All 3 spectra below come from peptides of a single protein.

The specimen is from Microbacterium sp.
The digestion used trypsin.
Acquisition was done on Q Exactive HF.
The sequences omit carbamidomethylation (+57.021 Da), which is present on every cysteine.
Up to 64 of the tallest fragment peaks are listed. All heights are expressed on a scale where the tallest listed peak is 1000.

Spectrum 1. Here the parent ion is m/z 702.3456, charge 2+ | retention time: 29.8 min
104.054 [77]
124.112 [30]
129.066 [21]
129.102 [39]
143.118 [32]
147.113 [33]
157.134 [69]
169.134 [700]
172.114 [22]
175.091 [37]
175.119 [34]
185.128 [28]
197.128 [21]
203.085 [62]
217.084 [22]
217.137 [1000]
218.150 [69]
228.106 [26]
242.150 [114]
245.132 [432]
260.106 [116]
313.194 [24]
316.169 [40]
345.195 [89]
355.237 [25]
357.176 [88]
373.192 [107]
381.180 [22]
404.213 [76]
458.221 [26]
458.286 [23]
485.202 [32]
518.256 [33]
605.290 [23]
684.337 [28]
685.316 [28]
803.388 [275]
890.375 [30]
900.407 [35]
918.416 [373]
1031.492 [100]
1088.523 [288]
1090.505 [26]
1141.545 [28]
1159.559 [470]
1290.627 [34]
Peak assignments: 147.113 y1 +K, 218.150 y2 +A, 404.213 y4 +GE, 518.256 y5 +N, 605.290 y6 +S, 803.388 y8 +TP, 918.416 y9 +D, 1031.492 y10 +L, 1088.523 y11 +G, 1159.559 y12 +A, 245.132 b2 +IM, 316.169 b3 +A, 373.192 b4 +G, 129.102 y1-H2O, 685.316 y7-NH3, 900.407 y9-H2O, 1141.545 y12-H2O, 684.337 b7-H2O, 217.137 a2, 345.195 a4, 129.066 int AG, 175.091 int MA-CO, 203.085 int MA, 217.084 int DT, 242.150 int AGL, 260.106 int MAG, 357.176 int AGLD, 485.202 int PSNGE, 104.054 Imm-M
Putative peptide: IMAGLDTPSNGEAK
Est. probability: 0.99
Not ruled out: none in contention

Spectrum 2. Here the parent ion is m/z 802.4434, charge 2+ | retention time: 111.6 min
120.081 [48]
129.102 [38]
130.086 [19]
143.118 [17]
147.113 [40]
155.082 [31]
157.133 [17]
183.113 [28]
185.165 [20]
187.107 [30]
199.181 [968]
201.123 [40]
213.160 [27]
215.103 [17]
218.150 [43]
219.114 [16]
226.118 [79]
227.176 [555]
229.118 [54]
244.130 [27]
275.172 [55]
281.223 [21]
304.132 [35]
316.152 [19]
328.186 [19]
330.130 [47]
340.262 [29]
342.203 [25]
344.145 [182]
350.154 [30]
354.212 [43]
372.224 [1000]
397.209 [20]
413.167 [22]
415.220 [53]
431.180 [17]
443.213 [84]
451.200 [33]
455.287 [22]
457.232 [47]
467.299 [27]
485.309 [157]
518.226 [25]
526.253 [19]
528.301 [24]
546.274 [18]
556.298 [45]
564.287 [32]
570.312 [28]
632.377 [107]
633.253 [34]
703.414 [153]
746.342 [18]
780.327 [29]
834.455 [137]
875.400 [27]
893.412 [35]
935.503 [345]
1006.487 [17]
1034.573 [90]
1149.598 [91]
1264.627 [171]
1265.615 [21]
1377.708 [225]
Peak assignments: 147.113 y1 +K, 218.150 y2 +A, 275.172 y3 +G, 372.224 y4 +P, 485.309 y5 +L, 632.377 y6 +F, 703.414 y7 +A, 834.455 y8 +M, 935.503 y9 +T, 1034.573 y10 +V, 1149.598 y11 +D, 1264.627 y12 +D, 1377.708 y13 +L, 227.176 b2 +LI, 340.262 b3 +L, 455.287 b4 +D, 570.312 b5 +D, 129.102 y1-H2O, 130.086 y1-NH3, 201.123 y2-NH3, 354.212 y4-H2O, 199.181 a2, 155.082 int PG, 187.107 int DV-CO, 215.103 int DV, 219.114 int AF, 226.118 int PGA, 229.118 int LD, 304.132 int TMA, 316.152 int DVT, 330.130 int DDV, 342.203 int ILD, 344.145 int LDD, 350.154 int MAF, 431.180 int DDVT, 443.213 int LDDV, 451.200 int TMAF, 457.232 int ILDD, 120.081 Imm-F
Putative peptide: LILDDVTMAFLPGAK
Est. probability: 0.99
Not ruled out: none in contention

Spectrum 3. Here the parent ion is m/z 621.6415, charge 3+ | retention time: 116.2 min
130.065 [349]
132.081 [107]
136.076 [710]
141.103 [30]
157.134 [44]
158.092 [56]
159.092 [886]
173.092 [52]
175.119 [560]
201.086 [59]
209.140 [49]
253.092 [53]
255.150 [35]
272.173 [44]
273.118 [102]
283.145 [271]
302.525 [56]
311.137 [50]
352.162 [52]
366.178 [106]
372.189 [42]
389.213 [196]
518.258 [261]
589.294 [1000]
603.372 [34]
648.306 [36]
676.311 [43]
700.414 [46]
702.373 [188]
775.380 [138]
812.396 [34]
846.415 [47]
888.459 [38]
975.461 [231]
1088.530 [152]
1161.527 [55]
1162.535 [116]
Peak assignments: 175.119 y1 +R, 389.213 y3 +VD, 518.258 y4 +E, 589.294 y5 +A, 702.373 y6 +I, 888.459 y7 +W, 1088.530 y9 +AE, 311.137 b2 +YF, 676.311 b5 +LDH, 775.380 b6 +V, 846.415 b7 +A, 975.461 b8 +E, 1161.527 b9 +W, 158.092 y1-NH3, 273.118 y2-NH3, 372.189 y3-NH3, 283.145 a2, 173.092 int AE-CO, 201.086 int AE, 253.092 int DH, 352.162 int DHV, 366.178 int LDH, 136.076 Imm-Y, 159.092 Imm-W
Putative peptide: YFLDHVAEWIAEVDR
Est. probability: 0.99
Not ruled out: none in contention

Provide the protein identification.
Energy-dependent translational throttle protein EttA (ettA, A0ACD4B1E5, Microbacterium maritypicum).

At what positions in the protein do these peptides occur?
LILDDVTMAFLPGAK (19-33), IMAGLDTPSNGEAK (50-63), YFLDHVAEWIAEVDR (218-232).

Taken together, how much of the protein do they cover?
8%, that is 44 of 559 residues.